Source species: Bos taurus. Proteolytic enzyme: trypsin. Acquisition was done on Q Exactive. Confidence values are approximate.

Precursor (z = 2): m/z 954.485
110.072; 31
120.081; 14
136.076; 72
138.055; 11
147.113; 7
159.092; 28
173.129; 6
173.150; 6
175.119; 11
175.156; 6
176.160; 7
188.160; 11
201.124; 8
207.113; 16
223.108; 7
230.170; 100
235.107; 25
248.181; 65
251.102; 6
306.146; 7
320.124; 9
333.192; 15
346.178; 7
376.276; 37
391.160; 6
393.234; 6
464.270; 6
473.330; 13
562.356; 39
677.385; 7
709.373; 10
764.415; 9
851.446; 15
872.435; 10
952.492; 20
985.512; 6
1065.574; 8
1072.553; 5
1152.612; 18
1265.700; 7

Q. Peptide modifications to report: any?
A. Yes: a TMT 6/10/11-plex tag on K15.

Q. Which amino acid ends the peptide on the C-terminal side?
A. That is lysine (K).

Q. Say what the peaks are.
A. y1 +K(tmt) = 376.276 | y2 +W = 562.356 | y3 +D = 677.385 | y4 +S = 764.415 | y5 +S = 851.446 | y6 +T = 952.492 | y7 +L = 1065.574 | y8 +S = 1152.612 | y9 +L = 1265.700 | b2 +YA = 235.107 | b3 +A = 306.146 | a2 = 207.113 | int(LS-CO) = 173.129 | int(LS) = 201.124 | int(SY-CO) = 223.108 | int(SY) = 251.102 | imm(Y) = 136.076 | imm(W) = 159.092 | cleaved tag = 230.170

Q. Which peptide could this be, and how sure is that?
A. YAASSYLSLTSSDWK(tmt) - confident

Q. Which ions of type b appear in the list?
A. b2 and b3.

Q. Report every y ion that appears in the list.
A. y1, y2, y3, y4, y5, y6, y7, y8 and y9.

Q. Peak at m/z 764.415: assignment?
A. Ion: y4. m/z: 764.415. Corresponds to the last 4 residues (SDWK), charge 1+.

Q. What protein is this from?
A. Ig-like domain-containing protein (A5PK72), residues 196 to 210; number of other genes with the same peptide: 7.